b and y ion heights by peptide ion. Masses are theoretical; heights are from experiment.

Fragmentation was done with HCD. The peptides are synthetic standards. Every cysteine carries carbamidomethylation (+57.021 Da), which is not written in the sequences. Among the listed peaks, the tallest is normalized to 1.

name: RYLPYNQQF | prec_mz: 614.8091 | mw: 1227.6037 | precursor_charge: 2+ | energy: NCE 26
m/z  Rel. Int.  label
166.086  0.09  y1
265.658  0.06  b4++
294.145  0.10  y2
320.172  0.05  b2
347.190  0.02  b5++
404.211  0.11  b6++
422.203  0.02  y3
433.256  1.00  b3
468.240  0.18  b7++
530.309  0.04  b4
532.270  0.11  b8++
536.246  0.03  y4
693.372  0.30  b5
796.362  0.24  y6
807.415  0.26  b6
909.446  0.01  y7
935.473  0.27  b7
1063.532  0.08  b8
$$$$

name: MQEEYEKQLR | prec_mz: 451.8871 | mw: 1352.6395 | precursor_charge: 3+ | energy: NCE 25
m/z  Rel. Int.  label
175.119  0.05  y1
260.106  0.14  b2
272.682  0.04  y4++
288.203  0.04  y2
389.149  0.02  b3
416.262  0.11  y3
418.735  0.13  y6++
483.256  0.11  y7++
518.192  0.01  b4
544.357  0.10  y4
547.777  1.00  y8++
611.807  0.89  y9++
673.399  0.06  y5
836.462  0.05  y6
965.505  0.04  y7
$$$$

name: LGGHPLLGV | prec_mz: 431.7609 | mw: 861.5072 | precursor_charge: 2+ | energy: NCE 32
m/z  Rel. Int.  label
118.086  0.60  y1
171.113  0.16  b2
175.108  0.94  y2
231.627  0.02  b5++
288.169  0.06  b6++
288.192  0.09  y3
365.193  0.72  b4
462.246  0.49  b5
498.329  0.28  y5
575.330  1.00  b6
635.388  0.02  y6
688.414  0.33  b7
692.409  0.03  y7
745.436  0.31  b8
749.430  0.27  y8
$$$$

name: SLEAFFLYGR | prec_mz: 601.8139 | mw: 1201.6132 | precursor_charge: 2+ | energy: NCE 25
m/z  Rel. Int.  label
175.119  0.05  y1
201.123  0.81  b2
232.140  0.19  y2
328.182  0.02  y5++
330.166  0.43  b3
395.204  0.37  y3
401.203  0.29  b4
401.716  0.03  y6++
501.756  0.06  y8++
508.288  0.40  y4
548.271  0.10  b5
558.298  0.02  y9++
655.356  0.82  y5
695.340  0.05  b6
802.425  0.81  y6
808.424  0.03  b7
873.462  0.78  y7
1002.504  1.00  y8
$$$$

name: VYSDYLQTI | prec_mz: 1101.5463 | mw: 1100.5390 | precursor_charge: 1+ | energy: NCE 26
m/z  Rel. Int.  label
132.102  0.07  y1
263.139  0.14  b2
361.208  0.25  y3
465.198  0.37  b4
474.292  0.09  y4
628.261  0.70  b5
741.345  1.00  b6
869.404  0.51  b7
970.452  0.33  b8
$$$$

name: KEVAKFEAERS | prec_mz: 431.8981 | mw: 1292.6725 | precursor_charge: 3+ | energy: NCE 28
m/z  Rel. Int.  label
258.145  0.02  b2
262.151  0.05  y2
352.211  0.06  b6++
357.213  0.04  b3
369.674  0.13  y6++
391.194  0.07  y3
416.732  0.05  b7++
428.250  0.12  b4
433.722  0.17  y7++
462.231  0.44  y4
469.241  0.21  y8++
518.775  0.52  y9++
556.345  0.12  b5
583.296  1.00  y10++
591.273  0.42  y5
738.342  0.31  y6
866.437  0.04  y7
937.474  0.04  y8
$$$$

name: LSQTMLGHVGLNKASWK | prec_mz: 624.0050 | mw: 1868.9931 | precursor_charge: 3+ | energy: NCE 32
m/z  Rel. Int.  label
147.113  0.19  y1
201.123  0.36  b2
329.182  0.05  b3
333.192  0.18  y2
367.203  0.04  y6++
420.224  0.22  y3
430.230  0.06  b4
452.256  0.04  y8++
491.261  0.17  y4
501.790  0.08  y9++
561.270  0.03  b5
570.320  0.21  y10++
598.830  0.51  y11++
619.356  0.07  y5
655.372  0.47  y12++
720.893  0.50  y13++
731.376  0.02  b7
733.399  0.11  y6
771.417  1.00  y14++
835.446  0.30  y15++
846.483  0.05  y7
862.451  0.04  b16++
878.962  0.84  y16++
903.505  0.52  y8
1002.573  0.24  y9
1024.524  0.01  b10
1139.632  0.07  y10
1196.653  0.15  y11
1309.738  0.05  y12
1440.778  0.02  y13
$$$$

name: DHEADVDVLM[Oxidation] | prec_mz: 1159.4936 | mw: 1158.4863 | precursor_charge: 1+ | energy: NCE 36
m/z  Rel. Int.  label
166.053  0.05  y1
253.093  0.82  b2
279.137  0.12  y2
378.206  0.02  y3
382.136  0.79  b3
453.173  0.41  b4
493.233  0.01  y4
568.200  0.87  b5
667.268  0.50  b6
782.295  1.00  b7
881.364  0.42  b8
994.448  0.13  b9
1044.467  0.01  y9
$$$$

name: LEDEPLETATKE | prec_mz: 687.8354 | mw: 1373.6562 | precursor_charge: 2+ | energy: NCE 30
m/z  Rel. Int.  label
148.060  0.03  y1
243.134  0.68  b2
276.155  0.13  y2
358.161  0.47  b3
377.203  0.10  y3
444.737  0.21  y8++
448.240  0.11  y4
487.203  0.20  b4
549.288  0.23  y5
584.256  0.04  b5
678.330  0.14  y6
697.340  0.02  b6
791.415  0.08  y7
826.383  0.03  b7
888.467  1.00  y8
1017.510  0.13  y9
1099.515  0.02  b10
1132.537  0.68  y10
1261.579  0.13  y11
$$$$

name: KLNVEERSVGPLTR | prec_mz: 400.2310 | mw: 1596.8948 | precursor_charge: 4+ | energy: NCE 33
m/z  Rel. Int.  label
175.119  0.70  y1
242.186  0.06  b2
243.655  0.38  y4++
272.166  0.06  y5++
276.167  1.00  y2
356.229  0.14  b3
389.251  0.97  y3
435.246  0.11  b7++
443.267  0.12  y8++
455.298  0.11  b4
478.762  0.21  b8++
486.303  0.23  y4
507.788  0.27  y9++
528.296  0.11  b9++
543.325  0.18  y5
556.807  0.69  b10++
572.309  0.13  y10++
584.340  0.04  b5
605.333  0.02  b11++
621.844  0.01  y11++
642.393  0.01  y6
713.383  0.02  b6
729.425  0.02  y7
956.516  0.02  b8
$$$$

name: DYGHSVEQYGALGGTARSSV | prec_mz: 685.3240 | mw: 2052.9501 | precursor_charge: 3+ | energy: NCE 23
m/z  Rel. Int.  label
118.086  0.02  y1
205.118  0.02  y2
367.693  0.01  y8++
424.235  0.12  y9++
448.251  0.04  y4
458.693  0.03  b8++
459.754  0.02  y10++
488.265  0.02  y11++
519.289  0.08  y5
540.225  0.07  b9++
560.210  0.05  b5
568.736  0.34  b10++
569.796  0.02  y12++
604.254  0.51  b11++
620.336  0.08  y6
660.796  0.15  b12++
677.358  0.32  y7
689.307  0.10  b13++
717.818  0.03  b14++
734.379  1.00  y8
768.342  0.02  b15++
788.321  0.04  b7
847.463  0.17  y9
881.911  0.05  b17++
916.380  0.10  b8
918.500  0.04  y10
925.427  0.03  b18++
968.943  0.04  b19++
969.969  0.01  y19++
975.522  0.06  y11
1079.443  0.05  b9
1136.464  0.05  b10
1207.501  0.25  b11
$$$$

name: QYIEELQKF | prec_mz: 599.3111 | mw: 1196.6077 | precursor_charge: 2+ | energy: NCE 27
m/z  Rel. Int.  label
166.086  0.27  y1
292.129  0.29  b2
294.181  0.78  y2
405.213  0.27  b3
422.240  0.21  y3
453.750  0.15  y7++
516.772  0.15  b8++
534.256  0.03  b4
535.324  0.29  y4
663.298  0.06  b5
664.366  0.45  y5
776.383  0.24  b6
793.409  1.00  y6
904.441  0.05  b7
906.493  0.71  y7
1069.556  0.12  y8
$$$$

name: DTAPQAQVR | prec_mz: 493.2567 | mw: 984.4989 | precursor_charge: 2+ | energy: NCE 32
m/z  Rel. Int.  label
175.119  0.09  y1
217.082  0.10  b2
274.187  0.03  y2
349.701  0.68  y6++
385.219  0.05  y7++
402.246  0.05  y3
473.283  0.28  y4
601.342  0.27  y5
698.394  1.00  y6
769.432  0.17  y7
$$$$

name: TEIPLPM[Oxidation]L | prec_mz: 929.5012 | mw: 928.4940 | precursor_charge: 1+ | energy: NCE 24
m/z  Rel. Int.  label
231.098  0.01  b2
344.182  0.03  b3
376.190  0.83  y3
441.234  0.05  b4
554.318  0.06  b5
586.327  1.00  y5
699.411  0.07  y6
798.407  0.04  b7
$$$$